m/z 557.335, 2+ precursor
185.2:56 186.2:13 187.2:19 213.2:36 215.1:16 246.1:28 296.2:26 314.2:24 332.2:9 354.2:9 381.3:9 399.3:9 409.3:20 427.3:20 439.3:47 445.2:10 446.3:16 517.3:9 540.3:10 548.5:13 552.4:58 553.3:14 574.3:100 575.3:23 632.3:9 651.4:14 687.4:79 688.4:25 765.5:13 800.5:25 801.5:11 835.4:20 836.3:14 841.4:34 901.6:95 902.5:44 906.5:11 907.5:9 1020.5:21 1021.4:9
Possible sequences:
* IVTLIGANGAGK, probability 99%
PTMs: none | Chemical formula: C49H88N14O15 | Calculated monoisotopic mass: 1112.6554 Da | Explained intensity: 66% | Precursor neutral mass: 1112.655 Da
Annotation:
185.2 56 a2+
186.2 13 n/a
187.2 19 y2-NH3+
213.2 36 b2+
215.1 16 n/a
246.1 28 n/a
296.2 26 b3-H2O+
314.2 24 b3+
332.2 9 y4+
354.2 9 n/a
381.3 9 n/a
399.3 9 a4+
409.3 20 b4-H2O+
427.3 20 b4+
439.3 47 n/a
445.2 10 n/a
446.3 16 y5+
517.3 9 y6+
540.3 10 b5+
548.5 13 p-H2O++
552.4 58 n/a
553.3 14 n/a
574.3 100 y7+
575.3 23 y7+ iso1
632.3 9 n/a
651.4 14 n/a
687.4 79 y8+
688.4 25 y8+ iso1
765.5 13 b8-NH3+
800.5 25 y9+
801.5 11 y9+ iso1
835.4 20 n/a
836.3 14 n/a
841.4 34 n/a
901.6 95 y10+
902.5 44 y10+ iso1
906.5 11 n/a
907.5 9 n/a
1020.5 21 n/a
1021.4 9 n/a

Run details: Sample details: organism: enrichment culture (Acetobacterium wieringae and Comamonas sp.); material: cells; medium: H2/bicarbonate minimal medium; treatment: no isoprene; time: 10 days. The digest was prepared with trypsin. Acquisition: HCD on Orbitrap Fusion Lumos. Fragment tolerance: 0.5 m/z.